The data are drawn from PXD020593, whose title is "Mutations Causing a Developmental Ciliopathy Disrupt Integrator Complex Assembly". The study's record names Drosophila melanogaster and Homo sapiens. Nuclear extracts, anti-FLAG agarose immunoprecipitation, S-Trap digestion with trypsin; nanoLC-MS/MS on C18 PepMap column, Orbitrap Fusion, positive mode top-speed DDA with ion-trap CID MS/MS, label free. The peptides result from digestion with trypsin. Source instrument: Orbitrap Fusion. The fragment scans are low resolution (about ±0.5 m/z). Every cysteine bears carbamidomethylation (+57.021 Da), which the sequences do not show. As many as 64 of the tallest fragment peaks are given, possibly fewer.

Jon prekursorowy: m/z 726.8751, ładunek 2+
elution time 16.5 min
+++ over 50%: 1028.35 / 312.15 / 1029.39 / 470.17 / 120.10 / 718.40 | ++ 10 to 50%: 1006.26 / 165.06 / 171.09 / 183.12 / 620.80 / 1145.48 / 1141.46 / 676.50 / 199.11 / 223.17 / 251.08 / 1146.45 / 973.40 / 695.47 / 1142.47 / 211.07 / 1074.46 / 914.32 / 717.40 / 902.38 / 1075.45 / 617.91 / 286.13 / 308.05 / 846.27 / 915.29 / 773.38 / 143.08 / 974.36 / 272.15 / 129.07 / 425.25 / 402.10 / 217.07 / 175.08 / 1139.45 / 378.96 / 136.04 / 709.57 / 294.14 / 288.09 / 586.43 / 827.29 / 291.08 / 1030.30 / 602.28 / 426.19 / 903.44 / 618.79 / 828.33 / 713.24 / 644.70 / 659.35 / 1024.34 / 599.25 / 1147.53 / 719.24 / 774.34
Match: TPLLNSNNEPTPR
Estimated confidence: very high, 99%
Modified residues: none
Elemental formula: C61H101N19O22
Monoisotopic mass: 1451.7369 Da
Precursor mass error: -0.8 ppm
Cleavages seen: 11 of 12
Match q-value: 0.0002
Observed mass: 1451.736 Da
Residues the ladder does not order: P10-T11
Labelled peaks: 175.08 y1; 272.15 y2; 470.17 y4; 599.25 y5; 713.24 y6; 827.29 y7; 914.32 y8; 1028.35 y9; 1141.46 y10; 676.50 y12^2; 199.11 b2; 312.15 b3; 425.25 b4; 294.14 b3-H2O; 171.09 a2; 1029.39 y9 iso1; 1142.47 y10 iso1